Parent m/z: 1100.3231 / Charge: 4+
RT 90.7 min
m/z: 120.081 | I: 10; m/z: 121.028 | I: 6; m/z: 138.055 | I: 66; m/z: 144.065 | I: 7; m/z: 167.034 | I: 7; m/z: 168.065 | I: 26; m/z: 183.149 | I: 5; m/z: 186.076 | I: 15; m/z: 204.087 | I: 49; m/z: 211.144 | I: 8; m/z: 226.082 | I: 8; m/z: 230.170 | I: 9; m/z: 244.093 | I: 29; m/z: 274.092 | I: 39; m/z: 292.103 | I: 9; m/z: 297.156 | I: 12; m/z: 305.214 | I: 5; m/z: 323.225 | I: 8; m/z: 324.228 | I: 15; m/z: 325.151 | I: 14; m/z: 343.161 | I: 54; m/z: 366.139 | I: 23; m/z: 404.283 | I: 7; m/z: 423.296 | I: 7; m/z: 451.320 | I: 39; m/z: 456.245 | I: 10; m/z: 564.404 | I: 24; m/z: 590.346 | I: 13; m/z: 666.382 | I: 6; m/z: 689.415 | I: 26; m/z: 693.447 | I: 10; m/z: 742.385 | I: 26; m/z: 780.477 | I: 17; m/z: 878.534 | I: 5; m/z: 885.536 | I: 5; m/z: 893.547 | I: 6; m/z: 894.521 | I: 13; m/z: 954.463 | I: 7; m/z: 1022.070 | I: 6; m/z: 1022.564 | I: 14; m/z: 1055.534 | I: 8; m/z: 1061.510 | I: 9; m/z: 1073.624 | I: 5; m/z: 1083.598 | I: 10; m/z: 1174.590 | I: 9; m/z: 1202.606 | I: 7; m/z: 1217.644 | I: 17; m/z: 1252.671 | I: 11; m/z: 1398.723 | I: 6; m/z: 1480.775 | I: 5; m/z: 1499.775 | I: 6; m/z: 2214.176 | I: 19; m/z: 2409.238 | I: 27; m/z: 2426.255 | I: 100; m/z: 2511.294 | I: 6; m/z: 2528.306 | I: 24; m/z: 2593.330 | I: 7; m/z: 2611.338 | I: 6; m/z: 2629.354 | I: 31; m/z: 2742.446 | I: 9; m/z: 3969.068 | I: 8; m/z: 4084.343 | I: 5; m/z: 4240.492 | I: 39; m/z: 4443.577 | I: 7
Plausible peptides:
* ENVIPLLVTSNSDQFLTTPDGDEK[+304.2071]DITQENSELK[+304.2071]	probable, 90%
Elemental formula: C178[13C]14H311N43[15N]4O69
Monoisotopic mass: 4397.2623 Da
Precursor mass error: +0.2 ppm
Explained intensity: 42%
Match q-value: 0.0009
Observed mass: 4397.263 Da
Residues the ladder does not order: E1-N2, P5-L6, L7-V8, T9-T18, P19-D20, G21-K24, D25-I26, T27-E29
Assigned peaks: 120.081 imm(F), 226.082 b2-H2O, 244.093 b2, 305.214 cleaved tag, 324.228 internal-IPL, 325.151 b3-H2O, 343.161 b3, 423.296 internal-VIPL, 451.320 y1, 456.245 b4, 564.404 y2, 666.382 b6, 693.447 y3, 780.477 y4, 878.534 b8, 894.521 y5, 1252.671 y8, 1480.775 y10, 1499.775 y21-H2O++, 2214.176 y14, 2409.238 y16-NH3, 2426.255 y16, 2611.338 y18-NH3

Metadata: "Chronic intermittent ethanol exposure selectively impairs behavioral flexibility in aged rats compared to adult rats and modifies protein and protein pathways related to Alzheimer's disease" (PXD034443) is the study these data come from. The sample was obtained from Rattus norvegicus. Digestion of the proteins employed trypsin. The instrument used was Q Exactive HF.